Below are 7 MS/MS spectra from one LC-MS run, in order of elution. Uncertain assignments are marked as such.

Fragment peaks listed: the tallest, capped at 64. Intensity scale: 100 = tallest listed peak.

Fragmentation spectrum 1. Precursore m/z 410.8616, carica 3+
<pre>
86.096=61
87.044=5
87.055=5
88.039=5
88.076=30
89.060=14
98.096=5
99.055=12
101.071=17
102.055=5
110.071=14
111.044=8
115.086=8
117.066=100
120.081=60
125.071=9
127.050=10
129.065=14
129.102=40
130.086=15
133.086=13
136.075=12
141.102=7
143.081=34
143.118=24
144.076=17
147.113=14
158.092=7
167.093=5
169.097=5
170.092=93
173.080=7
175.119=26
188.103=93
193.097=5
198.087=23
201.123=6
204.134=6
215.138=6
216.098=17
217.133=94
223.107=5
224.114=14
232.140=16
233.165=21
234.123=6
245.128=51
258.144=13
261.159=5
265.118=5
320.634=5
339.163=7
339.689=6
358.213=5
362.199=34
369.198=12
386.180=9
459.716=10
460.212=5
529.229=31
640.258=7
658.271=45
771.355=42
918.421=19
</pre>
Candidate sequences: {"[Carbamidomethyl]-SAPFIEC[Carbamidomethyl]HGR": "65%", "something else": "35%"}
Neutral mass: 1229.563 Da
Annotation:
| m/z | ion |
|---|---|
| 86.096 | imm L/I |
| 102.055 | imm E |
| 110.071 | imm H |
| 117.066 | a1 |
| 120.081 | imm F |
| 141.102 | internal AP-CO |
| 158.092 | y1-NH3 |
| 169.097 | internal AP |
| 175.119 | y1 |
| 188.103 | a2 |
| 198.087 | b2-H2O |
| 216.098 | b2 |
| 217.133 | internal PF-CO |
| 232.140 | y2 |
| 233.165 | internal FI-CO |
| 245.128 | internal PF |
| 261.159 | internal FI |
| 265.118 | y4 2+ |
| 320.634 | y5-H2O 2+ |
| 339.163 | y8 3+ |
| 358.213 | internal PFI |
| 369.198 | y3 |
| 386.180 | y6 2+ |
| 459.716 | y7 2+ |
| 529.229 | y4 |
| 640.258 | y5-H2O |
| 658.271 | y5 |
| 771.355 | y6 |
| 918.421 | y7 |

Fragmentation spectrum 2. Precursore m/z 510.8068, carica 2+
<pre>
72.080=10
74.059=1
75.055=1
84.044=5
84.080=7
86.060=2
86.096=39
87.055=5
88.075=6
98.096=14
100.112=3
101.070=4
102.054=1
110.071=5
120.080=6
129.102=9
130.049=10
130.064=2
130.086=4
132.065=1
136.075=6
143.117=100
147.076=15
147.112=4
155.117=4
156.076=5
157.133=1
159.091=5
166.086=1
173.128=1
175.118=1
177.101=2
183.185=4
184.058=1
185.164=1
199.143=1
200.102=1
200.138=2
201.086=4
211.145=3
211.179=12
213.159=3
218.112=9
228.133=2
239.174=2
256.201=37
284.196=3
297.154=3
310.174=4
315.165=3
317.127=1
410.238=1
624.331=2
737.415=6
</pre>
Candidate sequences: {"[Carbamidomethyl]-LIINSLYK": "40%", "something else": "60%"}
Neutral mass: 1019.599 Da
Annotation:
| m/z | ion |
|---|---|
| 84.080 | imm K-NH3 |
| 86.096 | imm L/I |
| 87.055 | imm N |
| 129.102 | y1-H2O |
| 130.086 | y1-NH3 |
| 136.075 | imm Y |
| 143.117 | a1 |
| 147.112 | y1 |
| 200.138 | internal IN-CO |
| 228.133 | internal IN |
| 256.201 | a2 |
| 284.196 | b2 |
| 297.154 | internal INS-H2O |
| 310.174 | y2 |
| 315.165 | internal INS |
| 624.331 | y5 |
| 737.415 | y6 |

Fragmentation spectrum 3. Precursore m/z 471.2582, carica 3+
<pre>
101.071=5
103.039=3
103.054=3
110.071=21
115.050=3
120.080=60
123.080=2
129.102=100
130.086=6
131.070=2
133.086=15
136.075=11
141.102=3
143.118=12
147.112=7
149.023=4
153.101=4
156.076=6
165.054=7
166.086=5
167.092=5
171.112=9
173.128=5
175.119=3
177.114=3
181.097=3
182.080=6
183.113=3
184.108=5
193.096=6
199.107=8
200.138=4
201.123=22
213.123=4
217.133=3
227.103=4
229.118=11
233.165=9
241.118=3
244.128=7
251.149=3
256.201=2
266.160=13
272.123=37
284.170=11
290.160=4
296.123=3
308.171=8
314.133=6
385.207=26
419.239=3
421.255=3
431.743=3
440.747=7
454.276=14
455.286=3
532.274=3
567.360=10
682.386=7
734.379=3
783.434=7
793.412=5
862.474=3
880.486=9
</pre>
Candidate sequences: {"[Carbamidomethyl]-VDLFPTDIGLHK": "70%", "something else": "30%"}
Neutral mass: 1410.753 Da
Annotation:
| m/z | ion |
|---|---|
| 110.071 | imm H |
| 120.080 | imm F |
| 129.102 | a1 |
| 130.086 | y1-NH3 |
| 143.118 | internal IG-CO |
| 147.112 | y1 |
| 171.112 | internal IG |
| 181.097 | internal PT-H2O |
| 199.107 | internal PT |
| 201.123 | internal DL-CO |
| 229.118 | internal DL |
| 244.128 | a2 |
| 251.149 | internal LH |
| 266.160 | y2-H2O |
| 272.123 | b2 |
| 284.170 | y2 |
| 296.123 | internal PTD-H2O |
| 308.171 | internal GLH |
| 314.133 | internal PTD |
| 385.207 | b3 |
| 421.255 | internal IGLH |
| 431.743 | y8-H2O 2+ |
| 440.747 | y8 2+ |
| 454.276 | y4 |
| 532.274 | b4 |
| 567.360 | y5 |
| 682.386 | y6 |
| 783.434 | y7 |
| 862.474 | y8-H2O |
| 880.486 | y8 |

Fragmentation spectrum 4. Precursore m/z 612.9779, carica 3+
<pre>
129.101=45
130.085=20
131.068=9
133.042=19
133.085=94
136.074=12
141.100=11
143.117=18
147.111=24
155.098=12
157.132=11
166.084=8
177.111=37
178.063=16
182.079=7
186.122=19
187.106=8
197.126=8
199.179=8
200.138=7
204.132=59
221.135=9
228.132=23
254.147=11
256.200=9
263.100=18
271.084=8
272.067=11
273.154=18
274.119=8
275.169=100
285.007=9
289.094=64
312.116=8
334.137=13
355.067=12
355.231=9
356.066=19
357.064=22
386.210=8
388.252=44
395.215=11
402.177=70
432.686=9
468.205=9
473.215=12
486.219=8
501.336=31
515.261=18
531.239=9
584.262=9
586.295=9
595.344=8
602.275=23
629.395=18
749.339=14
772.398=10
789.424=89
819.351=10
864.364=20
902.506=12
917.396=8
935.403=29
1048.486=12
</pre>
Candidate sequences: {"[Carbamidomethyl]-SKEEAFDAIC[Carbamidomethyl]QLIAGK": "50%", "SK[Carbamidomethyl]EEAFDAIC[Carbamidomethyl]QLIAGK": "10%", "something else": "40%"}
Neutral mass: 1835.912 Da
Annotation under the best match:
| m/z | ion |
|---|---|
| 129.101 | y1-H2O |
| 130.085 | y1-NH3 |
| 133.042 | imm C(cam) |
| 147.111 | y1 |
| 186.122 | y2-H2O |
| 187.106 | y2-NH3 |
| 204.132 | y2 |
| 263.100 | internal FD |
| 273.154 | b2 |
| 274.119 | internal IC[Carbamidomethyl] |
| 275.169 | y3 |
| 289.094 | internal C[Carbamidomethyl]Q |
| 334.137 | internal AFD |
| 355.231 | internal QLI |
| 388.252 | y4 |
| 395.215 | y7 2+ |
| 402.177 | internal IC[Carbamidomethyl]Q |
| 432.686 | b7 2+ |
| 468.205 | b8 2+ |
| 473.215 | internal AIC[Carbamidomethyl]Q |
| 501.336 | y5 |
| 515.261 | internal IC[Carbamidomethyl]QL |
| 531.239 | b4 |
| 584.262 | b5-H2O |
| 602.275 | b5 |
| 629.395 | y6 |
| 749.339 | b6 |
| 772.398 | y7-NH3 |
| 789.424 | y7 |
| 864.364 | b7 |
| 902.506 | y8 |
| 917.396 | b8-H2O |
| 935.403 | b8 |
| 1048.486 | b9 |

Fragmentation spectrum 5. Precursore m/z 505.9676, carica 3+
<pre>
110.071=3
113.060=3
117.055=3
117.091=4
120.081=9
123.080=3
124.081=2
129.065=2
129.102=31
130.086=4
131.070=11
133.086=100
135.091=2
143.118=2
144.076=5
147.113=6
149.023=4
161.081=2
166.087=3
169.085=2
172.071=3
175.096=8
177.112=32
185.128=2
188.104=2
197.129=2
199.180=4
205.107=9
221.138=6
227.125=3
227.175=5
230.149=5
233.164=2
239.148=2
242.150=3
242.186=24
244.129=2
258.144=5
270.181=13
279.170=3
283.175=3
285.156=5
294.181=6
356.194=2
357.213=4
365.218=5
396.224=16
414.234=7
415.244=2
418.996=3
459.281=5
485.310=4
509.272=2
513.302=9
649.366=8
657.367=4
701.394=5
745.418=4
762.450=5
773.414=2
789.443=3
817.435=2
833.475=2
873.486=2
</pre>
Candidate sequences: {"[Carbamidomethyl]-VISGVLQLGNIAFK": "75%", "something else": "25%"}
Neutral mass: 1514.881 Da
Annotation:
| m/z | ion |
|---|---|
| 120.081 | imm F |
| 129.102 | a1 |
| 130.086 | y1-NH3 |
| 147.113 | y1 |
| 242.186 | a2 |
| 244.129 | internal SGV |
| 258.144 | internal ISG |
| 270.181 | b2 |
| 285.156 | internal LGN |
| 294.181 | y2 |
| 356.194 | internal GNIA |
| 357.213 | b3 |
| 365.218 | y3 |
| 396.224 | b4-H2O |
| 414.234 | b4 |
| 485.310 | a5 |
| 513.302 | b5 |
| 649.366 | y6 |
| 745.418 | y7-NH3 |
| 762.450 | y7 |
| 873.486 | y8-NH3 |

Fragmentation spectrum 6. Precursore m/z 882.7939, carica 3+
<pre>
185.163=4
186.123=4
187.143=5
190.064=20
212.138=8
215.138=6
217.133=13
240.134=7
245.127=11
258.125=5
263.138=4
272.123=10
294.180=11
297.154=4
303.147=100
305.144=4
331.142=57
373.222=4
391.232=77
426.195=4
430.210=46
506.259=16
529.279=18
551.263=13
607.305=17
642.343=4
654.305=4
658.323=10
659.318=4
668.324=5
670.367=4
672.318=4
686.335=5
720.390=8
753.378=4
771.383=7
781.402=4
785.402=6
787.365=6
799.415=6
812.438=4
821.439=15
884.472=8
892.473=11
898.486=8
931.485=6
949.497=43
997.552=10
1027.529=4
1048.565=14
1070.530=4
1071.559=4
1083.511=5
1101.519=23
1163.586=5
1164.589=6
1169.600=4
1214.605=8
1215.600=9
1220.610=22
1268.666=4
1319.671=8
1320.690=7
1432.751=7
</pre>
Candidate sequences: {"[Carbamidomethyl]-C[Carbamidomethyl]IVVEEGKEILVGDVGATITDPFK": "75%", "something else": "25%"}
Neutral mass: 2645.360 Da
Annotation:
| m/z | ion |
|---|---|
| 186.123 | internal GK |
| 187.143 | internal TI-CO |
| 190.064 | a1 |
| 215.138 | internal TI |
| 217.133 | internal PF-CO |
| 245.127 | internal PF |
| 272.123 | internal VGD |
| 294.180 | y2 |
| 303.147 | a2 |
| 331.142 | b2 |
| 373.222 | y3-H2O |
| 391.232 | y3 |
| 430.210 | b3 |
| 506.259 | y4 |
| 529.279 | b4 |
| 551.263 | b9 2+ |
| 607.305 | y5 |
| 658.323 | b5 |
| 720.390 | y6 |
| 787.365 | b6 |
| 821.439 | y7 |
| 892.473 | y8 |
| 931.485 | y9-H2O |
| 949.497 | y9 |
| 1048.565 | y10 |
| 1083.511 | b9-H2O |
| 1101.519 | b9 |
| 1163.586 | y11 |
| 1164.589 | y11 iso1 |
| 1214.605 | b10 |
| 1215.600 | b10 iso1 |
| 1220.610 | y12 |
| 1319.671 | y13 |
| 1432.751 | y14 |

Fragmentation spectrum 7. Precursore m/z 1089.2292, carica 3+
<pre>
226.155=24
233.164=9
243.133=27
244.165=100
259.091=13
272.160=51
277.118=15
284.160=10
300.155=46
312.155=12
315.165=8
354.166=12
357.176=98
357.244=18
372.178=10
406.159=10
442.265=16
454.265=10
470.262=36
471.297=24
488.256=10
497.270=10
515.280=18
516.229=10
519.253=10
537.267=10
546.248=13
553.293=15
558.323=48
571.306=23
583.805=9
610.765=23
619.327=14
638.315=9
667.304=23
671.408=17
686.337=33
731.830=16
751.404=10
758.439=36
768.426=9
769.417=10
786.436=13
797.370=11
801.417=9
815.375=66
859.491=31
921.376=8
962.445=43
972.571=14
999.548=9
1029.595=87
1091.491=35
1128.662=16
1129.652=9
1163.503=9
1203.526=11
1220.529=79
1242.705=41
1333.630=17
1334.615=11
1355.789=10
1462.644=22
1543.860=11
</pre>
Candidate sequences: {"[Carbamidomethyl]-IEGLTDEFEELEFLSTINVGLTSISNLPK": "75%", "something else": "25%"}
Neutral mass: 3264.666 Da
Annotation:
| m/z | ion |
|---|---|
| 226.155 | y2-H2O |
| 243.133 | internal EL |
| 244.165 | y2 |
| 259.091 | internal EE |
| 272.160 | a2 |
| 277.118 | internal EF |
| 300.155 | b2 |
| 315.165 | internal ISN |
| 354.166 | internal EEL-H2O |
| 357.176 | b3 |
| 372.178 | internal EEL |
| 406.159 | internal EFE |
| 442.265 | a4 |
| 454.265 | y4-NH3 |
| 470.262 | b4 |
| 471.297 | y4 |
| 553.293 | b5-H2O |
| 558.323 | y5 |
| 571.306 | b5 |
| 671.408 | y6 |
| 686.337 | b6 |
| 758.439 | y7 |
| 797.370 | b7-H2O |
| 815.375 | b7 |
| 859.491 | y8 |
| 962.445 | b8 |
| 972.571 | y9 |
| 1029.595 | y10 |
| 1091.491 | b9 |
| 1128.662 | y11 |
| 1220.529 | b10 |
| 1242.705 | y12 |
| 1355.789 | y13 |
| 1462.644 | b12 |
| 1543.860 | y15 |

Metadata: Peptides were generated by digestion with trypsin. The method of fragmentation was HCD.